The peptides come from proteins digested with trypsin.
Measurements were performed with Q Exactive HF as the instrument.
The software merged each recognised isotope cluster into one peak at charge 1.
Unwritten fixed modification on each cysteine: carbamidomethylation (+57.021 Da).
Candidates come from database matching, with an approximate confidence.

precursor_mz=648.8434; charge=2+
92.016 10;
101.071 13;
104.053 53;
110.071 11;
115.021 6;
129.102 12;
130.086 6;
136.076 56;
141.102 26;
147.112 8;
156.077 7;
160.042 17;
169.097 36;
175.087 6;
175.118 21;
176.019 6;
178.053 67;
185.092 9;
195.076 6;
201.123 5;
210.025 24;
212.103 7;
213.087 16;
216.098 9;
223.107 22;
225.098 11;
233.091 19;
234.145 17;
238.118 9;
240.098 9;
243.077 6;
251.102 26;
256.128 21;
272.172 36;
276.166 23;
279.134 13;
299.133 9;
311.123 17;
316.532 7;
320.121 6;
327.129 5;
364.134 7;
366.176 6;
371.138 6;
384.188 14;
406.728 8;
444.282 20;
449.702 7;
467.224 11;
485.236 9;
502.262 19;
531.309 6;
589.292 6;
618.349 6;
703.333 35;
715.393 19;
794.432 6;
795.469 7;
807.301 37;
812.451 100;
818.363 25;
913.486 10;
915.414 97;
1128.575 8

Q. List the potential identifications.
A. PASQTPPSSPLSK
Conf.: very high, 99%

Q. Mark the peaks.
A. 101.07 imm(Q); 129.10 y1-H2O; 130.09 y1-NH3; 141.10 a2; 147.11 y1; 169.10 b2; 234.15 y2; 238.12 b3-H2O; 256.13 b3; 366.18 b4-H2O; 384.19 b4; 406.73 y8^2; 444.28 y4; 467.22 b5-H2O; 485.24 b5; 531.31 y5; 618.35 y6; 715.39 y7; 794.43 y8-H2O; 812.45 y8; 913.49 y9; 1128.58 y11

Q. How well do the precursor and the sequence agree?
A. The calculated m/z is 648.8433, so the error is +0.1 ppm.

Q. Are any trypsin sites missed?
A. There are none.